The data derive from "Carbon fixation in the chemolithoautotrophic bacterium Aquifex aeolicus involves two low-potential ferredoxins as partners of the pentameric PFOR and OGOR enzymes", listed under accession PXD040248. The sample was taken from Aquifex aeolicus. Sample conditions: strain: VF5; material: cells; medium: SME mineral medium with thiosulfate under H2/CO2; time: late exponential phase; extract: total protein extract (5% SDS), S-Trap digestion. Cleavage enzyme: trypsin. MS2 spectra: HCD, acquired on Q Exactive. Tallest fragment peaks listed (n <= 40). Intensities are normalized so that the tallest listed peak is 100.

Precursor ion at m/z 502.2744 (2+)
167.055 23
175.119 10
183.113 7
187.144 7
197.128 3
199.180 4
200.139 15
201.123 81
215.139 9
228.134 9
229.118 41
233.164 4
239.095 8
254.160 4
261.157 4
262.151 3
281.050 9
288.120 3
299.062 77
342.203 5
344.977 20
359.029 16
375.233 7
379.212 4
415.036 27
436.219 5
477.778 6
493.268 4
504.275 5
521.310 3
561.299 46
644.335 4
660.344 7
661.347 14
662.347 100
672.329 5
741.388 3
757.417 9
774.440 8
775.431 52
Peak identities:
y1 175.119
internal-LT-CO 187.144
internal-LT-H2O 197.128
a2 201.123
internal-LT 215.139
b2 229.118
y2 262.151
internal-TGE 288.120
b3 342.203
y3 375.233
y7-H2O++ 379.212
precursor-H2O++ 493.268
y4 504.275
y5 561.299
y6-H2O 644.335
y6 662.347
y7-H2O 757.417
y7 775.431
Likeliest peptide: DLLTGELSR
Certainty: 99%
Could also be: none
Elemental formula: C42H74N12O16
Theoretical neutral mass: 1002.5346 Da
Mass error: -0.3 ppm
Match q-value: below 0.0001
Protein's organism: Aquifex aeolicus